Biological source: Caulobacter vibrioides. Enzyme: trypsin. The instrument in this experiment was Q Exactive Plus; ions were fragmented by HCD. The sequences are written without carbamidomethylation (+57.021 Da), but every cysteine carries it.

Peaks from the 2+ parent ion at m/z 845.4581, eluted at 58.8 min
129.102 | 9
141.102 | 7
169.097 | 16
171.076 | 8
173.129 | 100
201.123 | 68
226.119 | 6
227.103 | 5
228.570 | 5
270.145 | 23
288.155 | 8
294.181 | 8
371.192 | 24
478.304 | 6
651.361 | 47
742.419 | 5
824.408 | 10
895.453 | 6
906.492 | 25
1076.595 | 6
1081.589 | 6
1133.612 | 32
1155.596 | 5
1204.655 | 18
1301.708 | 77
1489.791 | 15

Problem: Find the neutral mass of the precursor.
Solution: 1688.902 Da = 2 × (m/z − 1.00728).

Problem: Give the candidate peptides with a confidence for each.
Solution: TVSTPAGGIEAEVALFK, almost certain

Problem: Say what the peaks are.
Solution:
a2: 173.129
y13: 1301.708
b2: 201.123
y13(2+): 651.361
y11: 1133.612
y8: 906.492
b4-H2O: 371.192
b3-H2O: 270.145
y12: 1204.655
PA internal: 169.097
y15: 1489.791
y1-H2O: 129.102
y2: 294.181
b3: 288.155
PA-CO internal: 141.102
y10: 1076.595
PAG internal: 226.119
b10-H2O: 895.453
y4: 478.304